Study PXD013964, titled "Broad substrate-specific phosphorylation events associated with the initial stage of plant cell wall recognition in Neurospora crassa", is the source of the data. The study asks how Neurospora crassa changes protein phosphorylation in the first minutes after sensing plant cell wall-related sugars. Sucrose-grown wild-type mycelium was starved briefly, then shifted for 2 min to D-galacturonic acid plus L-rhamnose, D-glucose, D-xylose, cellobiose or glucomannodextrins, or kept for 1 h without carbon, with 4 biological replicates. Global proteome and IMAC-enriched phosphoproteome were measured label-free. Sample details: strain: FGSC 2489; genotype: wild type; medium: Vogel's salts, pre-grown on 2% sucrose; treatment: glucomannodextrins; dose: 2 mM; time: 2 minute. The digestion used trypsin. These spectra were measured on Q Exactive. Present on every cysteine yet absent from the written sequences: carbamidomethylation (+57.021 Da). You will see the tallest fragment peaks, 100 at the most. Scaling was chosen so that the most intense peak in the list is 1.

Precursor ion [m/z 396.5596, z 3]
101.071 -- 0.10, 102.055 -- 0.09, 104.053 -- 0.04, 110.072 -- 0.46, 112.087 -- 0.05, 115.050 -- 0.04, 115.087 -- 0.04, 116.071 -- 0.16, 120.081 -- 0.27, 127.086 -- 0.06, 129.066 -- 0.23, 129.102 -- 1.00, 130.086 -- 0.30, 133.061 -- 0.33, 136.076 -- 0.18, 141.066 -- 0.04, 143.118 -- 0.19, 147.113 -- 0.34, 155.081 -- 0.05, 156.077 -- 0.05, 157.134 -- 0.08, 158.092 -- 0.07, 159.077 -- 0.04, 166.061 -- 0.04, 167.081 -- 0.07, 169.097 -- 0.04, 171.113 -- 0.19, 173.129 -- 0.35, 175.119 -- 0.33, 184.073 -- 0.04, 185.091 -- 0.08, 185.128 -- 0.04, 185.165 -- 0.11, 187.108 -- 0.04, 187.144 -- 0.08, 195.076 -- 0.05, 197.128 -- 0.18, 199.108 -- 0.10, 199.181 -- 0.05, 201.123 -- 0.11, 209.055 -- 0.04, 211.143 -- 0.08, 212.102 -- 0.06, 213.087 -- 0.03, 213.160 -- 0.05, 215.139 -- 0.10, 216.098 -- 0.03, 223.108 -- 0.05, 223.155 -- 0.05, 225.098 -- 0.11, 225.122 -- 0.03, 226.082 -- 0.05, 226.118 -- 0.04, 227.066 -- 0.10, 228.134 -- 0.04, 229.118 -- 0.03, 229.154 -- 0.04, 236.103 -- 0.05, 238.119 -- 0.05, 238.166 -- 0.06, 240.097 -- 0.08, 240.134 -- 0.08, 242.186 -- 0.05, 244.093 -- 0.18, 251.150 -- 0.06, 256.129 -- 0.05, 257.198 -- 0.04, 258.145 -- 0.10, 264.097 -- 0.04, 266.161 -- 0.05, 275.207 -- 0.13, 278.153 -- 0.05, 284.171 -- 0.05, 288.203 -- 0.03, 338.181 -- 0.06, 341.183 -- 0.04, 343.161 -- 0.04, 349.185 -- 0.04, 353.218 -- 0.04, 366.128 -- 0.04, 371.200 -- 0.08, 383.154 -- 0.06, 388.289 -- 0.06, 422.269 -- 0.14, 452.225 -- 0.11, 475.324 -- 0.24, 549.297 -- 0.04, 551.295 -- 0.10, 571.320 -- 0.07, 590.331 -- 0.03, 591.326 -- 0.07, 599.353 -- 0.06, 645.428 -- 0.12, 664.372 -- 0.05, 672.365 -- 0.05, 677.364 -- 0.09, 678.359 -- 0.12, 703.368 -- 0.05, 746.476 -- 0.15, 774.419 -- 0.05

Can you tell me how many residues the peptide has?
Residue count: 11.

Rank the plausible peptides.
DQTPTGISLKK
Probability: 0.99
Other possibilities: none in contention

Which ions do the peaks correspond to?
101.071,imm. Q
129.102,y1-H2O
130.086,y1-NH3
147.113,y1
216.098,a2
226.082,b2-H2O
227.066,b2-NH3
238.166,y4²⁺
244.093,b2
257.198,y2-H2O
275.207,y2
388.289,y3
422.269,y8²⁺
475.324,y4
645.428,y6
746.476,y7

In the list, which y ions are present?
y1, y2, y3, y4, y6, y7 and y8.

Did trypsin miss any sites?
1, located after K10.

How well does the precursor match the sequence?
The m/z calculates to 396.5592, so the error is +1.0 ppm.